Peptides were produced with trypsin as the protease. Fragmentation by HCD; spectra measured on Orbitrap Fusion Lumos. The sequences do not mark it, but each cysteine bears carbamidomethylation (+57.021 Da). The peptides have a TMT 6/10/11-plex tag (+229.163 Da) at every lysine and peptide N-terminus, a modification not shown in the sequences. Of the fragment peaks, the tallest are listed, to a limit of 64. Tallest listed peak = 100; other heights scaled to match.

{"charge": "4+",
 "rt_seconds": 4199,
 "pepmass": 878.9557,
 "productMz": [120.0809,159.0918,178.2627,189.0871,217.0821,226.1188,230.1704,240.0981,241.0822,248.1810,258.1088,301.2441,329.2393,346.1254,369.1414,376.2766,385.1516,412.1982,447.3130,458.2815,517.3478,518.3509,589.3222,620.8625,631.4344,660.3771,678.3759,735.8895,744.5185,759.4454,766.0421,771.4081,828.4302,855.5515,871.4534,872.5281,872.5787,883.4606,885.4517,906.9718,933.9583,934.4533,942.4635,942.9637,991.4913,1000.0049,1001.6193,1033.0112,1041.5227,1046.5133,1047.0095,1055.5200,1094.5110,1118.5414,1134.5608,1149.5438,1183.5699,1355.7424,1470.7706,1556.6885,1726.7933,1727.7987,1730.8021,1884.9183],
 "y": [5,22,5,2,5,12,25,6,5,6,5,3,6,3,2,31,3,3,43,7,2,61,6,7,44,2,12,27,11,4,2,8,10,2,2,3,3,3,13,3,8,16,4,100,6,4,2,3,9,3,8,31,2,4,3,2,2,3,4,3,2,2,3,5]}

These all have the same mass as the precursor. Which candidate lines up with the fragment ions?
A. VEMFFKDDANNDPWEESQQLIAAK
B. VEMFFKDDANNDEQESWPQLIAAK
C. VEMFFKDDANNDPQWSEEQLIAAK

C: VEMFFKDDANNDPQWSEEQLIAAK. Series b and y, matched ions: 21 for A, 20 for B and 23 for C.

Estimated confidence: very high, 99%
Fragment assignments: imm(F) = 120.08; imm(W) = 159.09; int SE-CO = 189.09; int SE = 217.08; int PQ = 226.12; whole tag = 230.17; int EQ-H2O = 240.10; int EQ = 258.11; a_1 = 301.24; b_1 = 329.24; int SEE = 346.13; y_1 = 376.28; int PQW = 412.20; y_2 = 447.31; b_2 = 458.28; y_3 = 518.35; b_3 = 589.32; b_6²⁺ = 620.86; y_4 = 631.43; b_7²⁺ = 678.38; b_8²⁺ = 735.89; y_5 = 744.52; b_9²⁺ = 771.41; b_10²⁺ = 828.43; y_6-NH3 = 855.55; y_6 = 872.58; b_5 = 883.46; b_11²⁺ = 885.45; b_12-H2O²⁺ = 933.96; b_12-NH3²⁺ = 934.45; b_12²⁺ = 942.96; b_13²⁺ = 991.49; y_7 = 1001.62; b_14-H2O²⁺ = 1046.51; b_14-NH3²⁺ = 1047.01; b_14²⁺ = 1055.52; b_16-NH3²⁺ = 1183.57; b_7 = 1355.74; b_8 = 1470.77; b_12 = 1884.92